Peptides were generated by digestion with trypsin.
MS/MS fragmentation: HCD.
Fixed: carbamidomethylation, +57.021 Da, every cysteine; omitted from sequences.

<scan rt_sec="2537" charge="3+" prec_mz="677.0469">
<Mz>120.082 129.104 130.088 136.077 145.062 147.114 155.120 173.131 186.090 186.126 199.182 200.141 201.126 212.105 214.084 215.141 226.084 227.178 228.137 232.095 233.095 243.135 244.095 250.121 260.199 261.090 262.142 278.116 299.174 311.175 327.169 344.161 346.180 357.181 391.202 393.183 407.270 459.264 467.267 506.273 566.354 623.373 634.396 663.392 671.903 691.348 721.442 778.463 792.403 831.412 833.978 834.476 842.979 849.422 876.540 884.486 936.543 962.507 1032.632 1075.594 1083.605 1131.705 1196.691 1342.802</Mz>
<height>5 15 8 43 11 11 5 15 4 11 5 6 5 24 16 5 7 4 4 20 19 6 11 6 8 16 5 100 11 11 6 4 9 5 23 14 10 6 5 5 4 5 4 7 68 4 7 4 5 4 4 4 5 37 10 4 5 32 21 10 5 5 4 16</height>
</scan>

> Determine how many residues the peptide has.
It contains 19 residues.

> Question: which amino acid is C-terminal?
Lysine, i.e. K.

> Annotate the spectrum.
ion	m/z
y12++	671.903
y9	1032.632
b3	232.095
y12	1342.802
b3-H2O	214.084
y1-H2O	129.104
int NVP	311.175
y1	147.114
b2	145.062
y7	876.540
y3	407.270
y2	260.199
y1-NH3	130.088
y13++	721.442
y12-NH3++	663.392
b4-H2O	327.169
y10	1131.705
int LEN	357.181
Imm-F	120.082
int PNVGV	467.267
y11++	623.373
y15++	842.979
y15-NH3++	834.476
y5	634.396
y10++	566.354
y15-H2O++	833.978
y14++	778.463

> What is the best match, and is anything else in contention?
SGSLENVPNVGVNKNIFLK, probability 99%

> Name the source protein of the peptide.
Biliverdin reductase A (BLVRA, P53004), residues 235 to 253.

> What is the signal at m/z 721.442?
The peak at m/z 721.442 is assigned to y13++, which represents the last 13 residues (VPNVGVNKNIFLK), charge 2+.